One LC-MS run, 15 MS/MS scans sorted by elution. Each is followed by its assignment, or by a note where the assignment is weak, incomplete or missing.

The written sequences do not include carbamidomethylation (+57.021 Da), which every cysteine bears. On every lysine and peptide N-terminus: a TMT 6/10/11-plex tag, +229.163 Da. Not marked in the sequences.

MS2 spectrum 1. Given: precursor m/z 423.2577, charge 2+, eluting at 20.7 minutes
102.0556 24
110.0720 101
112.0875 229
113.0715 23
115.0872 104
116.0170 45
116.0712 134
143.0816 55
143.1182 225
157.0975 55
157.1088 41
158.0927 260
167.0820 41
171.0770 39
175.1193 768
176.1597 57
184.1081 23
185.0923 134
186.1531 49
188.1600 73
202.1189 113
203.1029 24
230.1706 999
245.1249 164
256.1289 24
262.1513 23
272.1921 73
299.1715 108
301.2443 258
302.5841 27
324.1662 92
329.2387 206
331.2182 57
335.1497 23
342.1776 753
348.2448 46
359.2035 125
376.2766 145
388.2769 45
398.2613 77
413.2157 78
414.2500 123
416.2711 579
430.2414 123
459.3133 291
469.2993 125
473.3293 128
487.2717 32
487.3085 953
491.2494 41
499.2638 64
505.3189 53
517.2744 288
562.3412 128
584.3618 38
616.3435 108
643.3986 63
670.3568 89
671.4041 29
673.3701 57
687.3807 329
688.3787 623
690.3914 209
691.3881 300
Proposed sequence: not identified

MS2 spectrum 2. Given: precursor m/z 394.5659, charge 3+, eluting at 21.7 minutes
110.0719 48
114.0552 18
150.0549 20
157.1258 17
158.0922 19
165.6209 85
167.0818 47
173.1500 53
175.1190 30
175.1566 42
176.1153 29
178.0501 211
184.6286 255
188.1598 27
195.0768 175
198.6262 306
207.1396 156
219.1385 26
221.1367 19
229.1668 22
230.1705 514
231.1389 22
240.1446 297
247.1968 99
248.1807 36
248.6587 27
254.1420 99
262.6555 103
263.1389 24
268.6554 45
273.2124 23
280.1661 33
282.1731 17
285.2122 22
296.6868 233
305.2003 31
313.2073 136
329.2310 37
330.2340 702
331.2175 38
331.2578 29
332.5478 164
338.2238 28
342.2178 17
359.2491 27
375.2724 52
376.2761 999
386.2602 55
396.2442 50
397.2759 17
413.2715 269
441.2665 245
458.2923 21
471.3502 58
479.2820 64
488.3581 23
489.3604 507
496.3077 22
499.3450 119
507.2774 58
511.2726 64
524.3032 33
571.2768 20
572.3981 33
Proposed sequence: unknown

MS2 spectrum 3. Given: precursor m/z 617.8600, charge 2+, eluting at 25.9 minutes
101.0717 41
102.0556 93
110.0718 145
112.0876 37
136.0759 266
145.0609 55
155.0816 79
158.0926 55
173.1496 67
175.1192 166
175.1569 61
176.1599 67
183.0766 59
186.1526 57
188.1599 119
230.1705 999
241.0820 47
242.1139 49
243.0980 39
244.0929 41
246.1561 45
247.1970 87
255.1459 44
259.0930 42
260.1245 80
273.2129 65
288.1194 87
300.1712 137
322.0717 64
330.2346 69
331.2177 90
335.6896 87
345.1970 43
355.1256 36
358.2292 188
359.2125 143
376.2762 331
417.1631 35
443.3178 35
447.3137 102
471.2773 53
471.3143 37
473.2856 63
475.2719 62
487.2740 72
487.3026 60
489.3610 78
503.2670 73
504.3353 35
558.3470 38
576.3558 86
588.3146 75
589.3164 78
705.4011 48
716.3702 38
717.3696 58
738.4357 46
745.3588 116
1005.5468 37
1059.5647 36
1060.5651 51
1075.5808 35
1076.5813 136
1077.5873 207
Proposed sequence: AGTEAEAK (0.75); or another sequence or form (0.25)
Annotation:
y1 376.2762
y2 447.3137
y3 576.3558
b2 358.2292
b4 588.3146
y3-H2O 558.3470
a1 273.2129
a2 330.2346
immonium E 102.0556
intact tag 230.1705

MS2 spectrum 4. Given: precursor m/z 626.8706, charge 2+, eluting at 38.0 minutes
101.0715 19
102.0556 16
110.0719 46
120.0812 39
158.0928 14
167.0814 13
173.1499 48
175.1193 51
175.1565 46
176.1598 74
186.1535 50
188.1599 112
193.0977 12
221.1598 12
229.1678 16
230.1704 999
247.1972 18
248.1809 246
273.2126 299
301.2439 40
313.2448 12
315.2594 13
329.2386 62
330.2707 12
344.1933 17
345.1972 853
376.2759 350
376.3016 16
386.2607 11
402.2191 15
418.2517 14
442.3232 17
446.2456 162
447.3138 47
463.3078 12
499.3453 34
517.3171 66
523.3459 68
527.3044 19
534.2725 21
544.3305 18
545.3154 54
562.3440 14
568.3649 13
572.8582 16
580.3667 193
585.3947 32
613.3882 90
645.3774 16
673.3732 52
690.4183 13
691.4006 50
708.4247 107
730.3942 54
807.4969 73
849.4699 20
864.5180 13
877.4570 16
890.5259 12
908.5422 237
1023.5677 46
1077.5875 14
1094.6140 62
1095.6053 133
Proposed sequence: unassigned

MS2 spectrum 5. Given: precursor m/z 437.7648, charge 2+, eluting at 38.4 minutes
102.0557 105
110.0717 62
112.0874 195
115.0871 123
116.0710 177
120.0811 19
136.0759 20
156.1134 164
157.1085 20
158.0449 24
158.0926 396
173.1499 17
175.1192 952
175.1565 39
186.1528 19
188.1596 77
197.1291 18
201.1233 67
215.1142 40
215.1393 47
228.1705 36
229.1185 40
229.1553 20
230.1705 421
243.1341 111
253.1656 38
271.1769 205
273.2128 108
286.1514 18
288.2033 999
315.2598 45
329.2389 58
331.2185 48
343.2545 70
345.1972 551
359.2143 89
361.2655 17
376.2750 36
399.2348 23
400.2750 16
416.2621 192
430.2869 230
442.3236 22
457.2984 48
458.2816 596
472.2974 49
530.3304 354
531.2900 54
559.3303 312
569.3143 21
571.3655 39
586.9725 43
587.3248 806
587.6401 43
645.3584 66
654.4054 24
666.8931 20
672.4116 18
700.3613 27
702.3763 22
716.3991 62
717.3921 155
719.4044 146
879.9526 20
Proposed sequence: unassigned

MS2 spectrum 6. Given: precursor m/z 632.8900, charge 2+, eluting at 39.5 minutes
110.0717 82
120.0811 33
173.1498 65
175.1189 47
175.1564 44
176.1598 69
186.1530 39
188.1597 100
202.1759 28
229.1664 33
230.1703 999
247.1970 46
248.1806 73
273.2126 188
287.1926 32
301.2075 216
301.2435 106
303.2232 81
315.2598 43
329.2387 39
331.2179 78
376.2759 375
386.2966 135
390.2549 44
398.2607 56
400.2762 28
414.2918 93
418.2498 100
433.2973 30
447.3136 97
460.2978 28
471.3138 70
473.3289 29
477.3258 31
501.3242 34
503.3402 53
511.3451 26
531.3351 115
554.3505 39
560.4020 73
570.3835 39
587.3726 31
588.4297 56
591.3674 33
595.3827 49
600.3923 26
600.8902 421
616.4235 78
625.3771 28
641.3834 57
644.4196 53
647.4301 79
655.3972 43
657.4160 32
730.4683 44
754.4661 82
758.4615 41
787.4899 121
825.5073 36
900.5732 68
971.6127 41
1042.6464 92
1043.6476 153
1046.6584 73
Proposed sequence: AIGM(+15.99)SLAK (0.90)
Precursor error: +2.2 ppm
Order not shown by the fragments: none
Annotation:
y1 376.2759
y2 447.3136
y3 560.4020
y4 647.4301
b1 301.2075
b2 414.2918
b3 471.3138
y5-CH4SO 730.4683
y6-CH4SO 787.4899
y7-CH4SO 900.5732
b4-CH4SO 554.3505
b5-CH4SO 641.3834
b6-CH4SO 754.4661
b7-CH4SO 825.5073
a1 273.2126
a2 386.2966
prec-CH4SO++ 600.8902
intact tag 230.1703

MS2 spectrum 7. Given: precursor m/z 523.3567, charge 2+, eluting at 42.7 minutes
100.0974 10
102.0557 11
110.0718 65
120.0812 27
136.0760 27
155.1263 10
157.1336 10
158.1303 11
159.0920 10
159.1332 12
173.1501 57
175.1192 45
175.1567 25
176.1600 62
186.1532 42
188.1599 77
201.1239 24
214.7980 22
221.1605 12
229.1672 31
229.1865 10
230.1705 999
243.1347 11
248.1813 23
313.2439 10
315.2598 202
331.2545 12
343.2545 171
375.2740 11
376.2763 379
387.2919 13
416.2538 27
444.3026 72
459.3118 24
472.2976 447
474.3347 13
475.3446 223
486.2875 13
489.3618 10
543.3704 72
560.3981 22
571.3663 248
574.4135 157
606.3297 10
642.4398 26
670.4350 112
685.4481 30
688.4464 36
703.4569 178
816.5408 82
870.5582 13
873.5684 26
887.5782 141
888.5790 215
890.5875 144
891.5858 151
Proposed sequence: unknown

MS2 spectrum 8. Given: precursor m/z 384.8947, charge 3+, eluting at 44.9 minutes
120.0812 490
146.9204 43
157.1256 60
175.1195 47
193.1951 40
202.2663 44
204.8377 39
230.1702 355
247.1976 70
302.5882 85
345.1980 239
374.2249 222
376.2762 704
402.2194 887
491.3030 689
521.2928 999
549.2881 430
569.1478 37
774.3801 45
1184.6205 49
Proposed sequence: not identified

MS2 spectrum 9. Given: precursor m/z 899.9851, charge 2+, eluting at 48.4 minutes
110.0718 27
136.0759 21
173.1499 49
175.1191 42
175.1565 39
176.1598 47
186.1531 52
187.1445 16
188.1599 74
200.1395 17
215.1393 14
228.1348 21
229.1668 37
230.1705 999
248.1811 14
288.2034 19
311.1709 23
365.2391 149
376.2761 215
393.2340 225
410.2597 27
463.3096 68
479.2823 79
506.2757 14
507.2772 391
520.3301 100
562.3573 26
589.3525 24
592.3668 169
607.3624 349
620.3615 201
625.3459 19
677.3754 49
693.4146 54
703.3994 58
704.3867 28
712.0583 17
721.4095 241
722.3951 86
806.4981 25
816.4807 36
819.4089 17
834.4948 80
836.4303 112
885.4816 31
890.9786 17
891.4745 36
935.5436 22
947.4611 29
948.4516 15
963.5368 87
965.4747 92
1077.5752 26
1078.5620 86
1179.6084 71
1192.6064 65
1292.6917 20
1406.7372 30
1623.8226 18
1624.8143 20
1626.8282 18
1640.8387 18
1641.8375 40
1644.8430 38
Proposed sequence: GECGSKDSGSK (0.85); or another sequence or form (0.15)
Precursor error: +3.2 ppm
Order not shown by the fragments: G1-K6
Annotation:
y1 376.2761
y2 463.3096
y3 520.3301
y4 607.3624
y5 722.3951
b6 1077.5752
b7 1192.6064
y4-H2O 589.3525
prec-H2O++ 890.9786
prec-NH3++ 891.4745
intact tag 230.1705

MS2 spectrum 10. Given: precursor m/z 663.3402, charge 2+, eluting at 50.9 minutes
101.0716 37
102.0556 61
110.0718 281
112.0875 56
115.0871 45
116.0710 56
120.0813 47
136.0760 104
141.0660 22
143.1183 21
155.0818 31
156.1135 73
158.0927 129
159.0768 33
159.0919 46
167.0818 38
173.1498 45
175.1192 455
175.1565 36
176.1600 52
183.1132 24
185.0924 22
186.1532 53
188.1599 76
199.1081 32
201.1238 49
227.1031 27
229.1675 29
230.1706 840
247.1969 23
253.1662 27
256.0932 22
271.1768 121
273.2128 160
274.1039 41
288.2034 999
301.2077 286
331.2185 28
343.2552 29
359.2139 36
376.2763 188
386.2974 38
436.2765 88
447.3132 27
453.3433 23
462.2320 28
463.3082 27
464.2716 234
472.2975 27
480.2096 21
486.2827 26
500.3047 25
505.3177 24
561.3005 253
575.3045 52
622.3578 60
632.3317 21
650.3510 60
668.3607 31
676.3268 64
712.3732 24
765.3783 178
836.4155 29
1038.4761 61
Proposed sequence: no reliable match

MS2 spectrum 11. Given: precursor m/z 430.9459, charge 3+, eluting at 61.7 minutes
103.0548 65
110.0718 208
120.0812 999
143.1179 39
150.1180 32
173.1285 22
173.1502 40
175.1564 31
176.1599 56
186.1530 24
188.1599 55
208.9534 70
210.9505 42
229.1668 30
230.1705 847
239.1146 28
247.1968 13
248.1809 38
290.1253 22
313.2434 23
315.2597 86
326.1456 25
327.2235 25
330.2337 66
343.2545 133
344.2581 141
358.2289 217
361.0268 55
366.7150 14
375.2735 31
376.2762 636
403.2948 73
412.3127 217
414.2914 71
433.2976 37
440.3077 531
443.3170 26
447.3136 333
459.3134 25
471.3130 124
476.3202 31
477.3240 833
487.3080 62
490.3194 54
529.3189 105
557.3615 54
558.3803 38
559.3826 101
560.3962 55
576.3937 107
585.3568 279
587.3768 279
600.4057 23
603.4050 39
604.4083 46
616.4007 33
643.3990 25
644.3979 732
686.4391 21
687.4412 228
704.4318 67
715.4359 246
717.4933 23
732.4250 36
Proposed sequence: PLFGAVTK (0.90)
Precursor error: +3.5 ppm
Order not shown by the fragments: none
Annotation:
y1 376.2762
y2 477.3240
y3 576.3937
b1 327.2235
b2 440.3077
b3 587.3768
b4 644.3979
b5 715.4359
y2-H2O 459.3134
y3-H2O 558.3803
y5-H2O 686.4391
a2 412.3127
a3 559.3826
a4 616.4007
a5 687.4412
immonium F 120.0812
intact tag 230.1705

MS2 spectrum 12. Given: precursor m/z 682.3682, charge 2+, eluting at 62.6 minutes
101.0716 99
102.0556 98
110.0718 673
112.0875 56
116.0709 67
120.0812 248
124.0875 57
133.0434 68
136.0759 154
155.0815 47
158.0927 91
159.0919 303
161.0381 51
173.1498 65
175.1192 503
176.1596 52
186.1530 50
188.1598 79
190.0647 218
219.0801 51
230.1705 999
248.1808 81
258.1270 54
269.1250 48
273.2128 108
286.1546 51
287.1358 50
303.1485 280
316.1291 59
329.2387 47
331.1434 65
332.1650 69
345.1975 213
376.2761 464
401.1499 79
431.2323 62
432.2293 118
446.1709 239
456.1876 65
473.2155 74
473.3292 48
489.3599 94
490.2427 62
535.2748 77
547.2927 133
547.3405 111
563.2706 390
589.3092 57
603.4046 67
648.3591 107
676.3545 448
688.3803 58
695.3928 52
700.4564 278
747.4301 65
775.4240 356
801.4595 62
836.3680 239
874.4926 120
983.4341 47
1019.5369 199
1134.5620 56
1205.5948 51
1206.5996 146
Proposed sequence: DSMIVVWER (0.90)
Precursor error: +3.7 ppm
Order not shown by the fragments: W7-E8
Annotation:
y1 175.1192
y3 490.2427
y4 589.3092
y5 688.3803
y6 801.4595
y8 1019.5369
b1 345.1975
b2 432.2293
b3 563.2706
b4 676.3545
b5 775.4240
b6 874.4926
y1-NH3 158.0927
y2-H2O 286.1546
y2-NH3 287.1358
y3-NH3 473.2155
a3 535.2748
a4 648.3591
a5 747.4301
int. SMI 332.1650
int. SMIV 431.2323
immonium E 102.0556
immonium R-NH3 112.0875
immonium W 159.0919
intact tag 230.1705

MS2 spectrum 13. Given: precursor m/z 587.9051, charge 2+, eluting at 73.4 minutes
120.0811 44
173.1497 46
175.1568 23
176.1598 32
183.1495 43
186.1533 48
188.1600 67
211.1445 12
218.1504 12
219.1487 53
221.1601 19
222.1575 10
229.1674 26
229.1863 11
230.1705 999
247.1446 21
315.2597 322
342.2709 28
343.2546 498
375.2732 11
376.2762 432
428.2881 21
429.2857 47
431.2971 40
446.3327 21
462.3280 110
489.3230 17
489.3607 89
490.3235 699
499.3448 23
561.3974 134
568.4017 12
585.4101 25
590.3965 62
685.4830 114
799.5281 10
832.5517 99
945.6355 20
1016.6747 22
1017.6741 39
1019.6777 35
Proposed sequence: no peptide assigned

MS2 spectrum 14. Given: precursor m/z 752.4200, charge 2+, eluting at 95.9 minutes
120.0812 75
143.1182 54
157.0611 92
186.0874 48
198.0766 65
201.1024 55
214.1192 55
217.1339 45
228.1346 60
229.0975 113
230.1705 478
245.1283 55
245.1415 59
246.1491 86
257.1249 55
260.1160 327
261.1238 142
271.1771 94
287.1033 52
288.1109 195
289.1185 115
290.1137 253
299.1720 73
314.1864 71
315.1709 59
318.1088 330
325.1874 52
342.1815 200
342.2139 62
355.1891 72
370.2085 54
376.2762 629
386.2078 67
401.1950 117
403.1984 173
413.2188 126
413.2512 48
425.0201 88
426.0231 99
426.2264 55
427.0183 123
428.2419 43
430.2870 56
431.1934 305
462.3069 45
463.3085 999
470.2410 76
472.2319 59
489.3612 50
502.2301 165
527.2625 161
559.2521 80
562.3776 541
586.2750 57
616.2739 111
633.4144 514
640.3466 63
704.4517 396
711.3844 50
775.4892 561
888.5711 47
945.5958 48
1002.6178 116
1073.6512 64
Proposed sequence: unknown

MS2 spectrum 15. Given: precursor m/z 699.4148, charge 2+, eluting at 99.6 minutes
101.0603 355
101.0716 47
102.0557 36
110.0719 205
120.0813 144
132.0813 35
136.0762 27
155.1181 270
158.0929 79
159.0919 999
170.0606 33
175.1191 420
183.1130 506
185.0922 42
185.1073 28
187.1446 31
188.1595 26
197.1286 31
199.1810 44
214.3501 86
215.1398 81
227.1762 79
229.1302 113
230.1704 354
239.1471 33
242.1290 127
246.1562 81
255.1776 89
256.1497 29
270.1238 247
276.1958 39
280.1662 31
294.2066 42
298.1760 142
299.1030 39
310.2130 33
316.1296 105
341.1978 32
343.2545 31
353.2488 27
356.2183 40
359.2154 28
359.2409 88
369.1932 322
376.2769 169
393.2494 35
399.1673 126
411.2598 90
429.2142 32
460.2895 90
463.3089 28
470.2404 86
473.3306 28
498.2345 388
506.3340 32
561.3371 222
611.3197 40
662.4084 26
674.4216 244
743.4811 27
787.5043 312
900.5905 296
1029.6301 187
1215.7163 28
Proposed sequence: unidentified

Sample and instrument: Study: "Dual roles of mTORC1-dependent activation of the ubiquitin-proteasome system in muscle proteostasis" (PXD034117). The sample was taken from Mus musculus. The sample: material: skeletal muscle. The proteins had been digested by trypsin. Instrument: Q Exactive HF.